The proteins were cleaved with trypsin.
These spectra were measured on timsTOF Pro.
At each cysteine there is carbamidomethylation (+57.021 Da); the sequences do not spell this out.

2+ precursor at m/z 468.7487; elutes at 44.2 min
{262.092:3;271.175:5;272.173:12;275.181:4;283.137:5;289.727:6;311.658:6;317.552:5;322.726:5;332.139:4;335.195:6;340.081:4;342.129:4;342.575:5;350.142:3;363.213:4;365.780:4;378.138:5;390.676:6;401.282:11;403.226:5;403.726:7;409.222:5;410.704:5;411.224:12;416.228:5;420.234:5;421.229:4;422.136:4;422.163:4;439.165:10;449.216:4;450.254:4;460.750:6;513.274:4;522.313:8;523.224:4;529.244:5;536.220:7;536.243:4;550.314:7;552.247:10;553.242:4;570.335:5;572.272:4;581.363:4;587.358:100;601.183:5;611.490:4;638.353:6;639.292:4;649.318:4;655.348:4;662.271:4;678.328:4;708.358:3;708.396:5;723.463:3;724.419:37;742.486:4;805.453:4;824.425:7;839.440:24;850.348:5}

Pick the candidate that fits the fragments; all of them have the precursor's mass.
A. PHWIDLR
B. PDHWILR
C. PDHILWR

Best fit: B

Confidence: high
Fragment assignments: y2-17 271.175, b3-18 332.139, b3 350.142, y3 401.282, y6-18^2 411.224, y6^2 420.234, int. DHW 439.165, b4 536.220, int. DHWI 552.247, y4-17 570.335, y4 587.358, y5 724.419, y6 839.440